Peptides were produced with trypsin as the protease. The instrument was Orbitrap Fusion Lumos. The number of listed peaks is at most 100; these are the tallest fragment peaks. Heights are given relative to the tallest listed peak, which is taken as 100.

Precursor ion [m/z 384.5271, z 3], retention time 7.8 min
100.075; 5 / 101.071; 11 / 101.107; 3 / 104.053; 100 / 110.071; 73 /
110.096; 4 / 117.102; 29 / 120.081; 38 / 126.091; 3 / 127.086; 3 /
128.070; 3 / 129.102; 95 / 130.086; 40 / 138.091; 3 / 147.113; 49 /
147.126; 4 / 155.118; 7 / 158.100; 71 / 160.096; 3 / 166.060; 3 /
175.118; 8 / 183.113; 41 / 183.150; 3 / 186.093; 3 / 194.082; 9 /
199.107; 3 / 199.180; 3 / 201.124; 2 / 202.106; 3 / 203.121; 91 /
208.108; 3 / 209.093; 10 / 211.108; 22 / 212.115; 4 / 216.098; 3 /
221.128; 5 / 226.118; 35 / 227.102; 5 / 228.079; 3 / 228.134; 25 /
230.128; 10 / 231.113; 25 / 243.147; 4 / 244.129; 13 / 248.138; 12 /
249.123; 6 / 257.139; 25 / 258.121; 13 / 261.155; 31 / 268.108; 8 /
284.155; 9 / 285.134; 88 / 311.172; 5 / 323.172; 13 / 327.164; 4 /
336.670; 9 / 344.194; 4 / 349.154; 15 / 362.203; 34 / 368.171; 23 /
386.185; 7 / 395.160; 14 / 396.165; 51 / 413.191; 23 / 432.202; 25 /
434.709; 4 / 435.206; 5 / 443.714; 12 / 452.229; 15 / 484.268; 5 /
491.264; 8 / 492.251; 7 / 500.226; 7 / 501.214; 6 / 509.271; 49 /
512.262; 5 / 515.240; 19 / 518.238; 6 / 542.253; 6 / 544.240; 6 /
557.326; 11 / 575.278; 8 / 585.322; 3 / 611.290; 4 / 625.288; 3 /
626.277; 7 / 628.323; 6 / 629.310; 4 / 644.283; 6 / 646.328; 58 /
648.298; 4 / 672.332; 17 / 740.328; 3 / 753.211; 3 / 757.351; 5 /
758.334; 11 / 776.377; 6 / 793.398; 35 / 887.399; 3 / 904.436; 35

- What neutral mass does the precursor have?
  Take the m/z, subtract 1.00728, multiply what remains by 3, and you get 1150.559 Da.

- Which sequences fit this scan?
  MVQFHFTNK
P(correct): 99%
Other possibilities: n/a

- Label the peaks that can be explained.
  * 147.113 = y1
* 261.155 = y2
* 362.203 = y3
* 509.271 = y4
* 646.328 = y5
* 793.398 = y6
* 231.113 = b2
* 129.102 = y1-H2O
* 130.086 = y1-NH3
* 243.147 = y2-H2O
* 244.129 = y2-NH3
* 344.194 = y3-H2O
* 491.264 = y4-H2O
* 628.323 = y5-H2O
* 776.377 = y6-NH3
* 904.436 = y7-NH3
* 452.229 = y7-H2O^2
* 625.288 = b5-H2O
* 626.277 = b5-NH3
* 203.121 = a2
* 216.098 = internal TN
* 221.128 = internal FT-CO
* 228.134 = internal VQ
* 249.123 = internal FT
* 257.139 = internal FH-CO
* 285.134 = internal FH
* 368.171 = internal HFT-H2O
* 386.185 = internal HFT
* 413.191 = internal QFH
* 432.202 = internal FHF
* 500.226 = internal HFTN
* 512.262 = internal VQFH
* 101.071 = imm Q
* 101.107 = imm K
* 104.053 = imm M
* 110.071 = imm H
* 120.081 = imm F